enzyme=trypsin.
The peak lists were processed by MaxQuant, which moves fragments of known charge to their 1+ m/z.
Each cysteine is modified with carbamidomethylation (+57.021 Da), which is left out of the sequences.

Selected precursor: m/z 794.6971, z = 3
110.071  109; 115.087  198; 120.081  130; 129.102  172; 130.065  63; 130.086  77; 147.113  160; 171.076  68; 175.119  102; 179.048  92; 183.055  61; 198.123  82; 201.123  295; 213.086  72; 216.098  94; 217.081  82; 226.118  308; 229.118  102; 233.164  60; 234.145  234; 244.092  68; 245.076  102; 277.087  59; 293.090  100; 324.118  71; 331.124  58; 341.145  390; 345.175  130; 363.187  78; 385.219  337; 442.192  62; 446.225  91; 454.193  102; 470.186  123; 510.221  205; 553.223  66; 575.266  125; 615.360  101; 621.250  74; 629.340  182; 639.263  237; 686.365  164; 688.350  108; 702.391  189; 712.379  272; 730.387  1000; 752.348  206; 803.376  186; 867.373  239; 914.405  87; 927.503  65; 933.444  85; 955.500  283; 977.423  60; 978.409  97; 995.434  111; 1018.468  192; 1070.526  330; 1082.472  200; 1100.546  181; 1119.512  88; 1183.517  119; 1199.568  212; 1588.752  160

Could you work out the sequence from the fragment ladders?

The 3+ precursor ion, m/z 794.6971, has neutral mass 2381.069 Da.

y series | from C-terminus | start H2O + H+ (19.018):
y1 147.113: +128.095 = K
y2 234.145: +87.032 = S
y3 363.187: +129.042 = E
y4 510.221: +147.034 = M(+15.99)
y5 639.263: +129.042 = E
y6 752.348: +113.085 = L/I
y7 867.373: +115.025 = D
y8 995.434: +128.061 = Q
y9 1082.472: +87.038 = S
y10 1183.517: +101.045 = T
Taking the last y ion from MH+ leaves 1198.56 = an unread stretch

b ladder from the N-terminus, baseline proton = 1.007:
b2 229.118: +228.111 = a gap that fits D + L/I, or E + V, or M + P (order open)
b3 385.219: +156.101 = R
b5 629.340: +244.121 = a gap that fits F + P, or L/I + M (order open)
b6 730.387: +101.047 = T
b8 955.500: +225.113 = a gap that fits P + Q (order open)
b9 1070.526: +115.026 = D
b10 1199.568: +129.042 = E

These singly charged ions give only part of the sequence: <gap 228.111>R<gap 244.121>T<gap 225.113>DETSQDLEM[+15.9949]ESK. Read L as L or I.

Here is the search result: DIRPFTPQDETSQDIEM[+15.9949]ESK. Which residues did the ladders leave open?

DI weighs 228.111, for the gap of 228.111.
PF weighs 244.121, for the gap of 244.121.
PQ weighs 225.111, for the gap of 225.113.
The whole peptide comes to 2381.069 Da, against 2381.069 measured.

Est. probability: 99%
What each peak is:
- Imm-F, 120.08
- y1-H2O, 129.10
- y1-NH3, 130.09
- y1, 147.11
- internal-PQ-CO, 198.12
- a2, 201.12
- internal-SQ, 216.10
- internal-ES, 217.08
- internal-PQ, 226.12
- b2, 229.12
- y2, 234.15
- internal-QD, 244.09
- internal-DE, 245.08
- internal-EM[+15.9949], 277.09
- internal-SQD, 331.12
- internal-PQD, 341.15
- y3-H2O, 345.18
- y3, 363.19
- b3, 385.22
- internal-TPQD, 442.19
- y4-CH4SO, 446.23
- internal-PQDE, 470.19
- y4, 510.22
- y5-CH4SO, 575.27
- y5-H2O, 621.25
- b5, 629.34
- y5, 639.26
- y6-CH4SO, 688.35
- a6, 702.39
- b6-H2O, 712.38
- b6, 730.39
- y6, 752.35
- y7-CH4SO, 803.38
- y7, 867.37
- a8, 927.50
- b8, 955.50
- y8-H2O, 977.42
- y8-NH3, 978.41
- y8, 995.43
- y9-CH4SO, 1018.47
- b9, 1070.53
- y9, 1082.47
- y10-CH4SO, 1119.51
- y10, 1183.52
- b10, 1199.57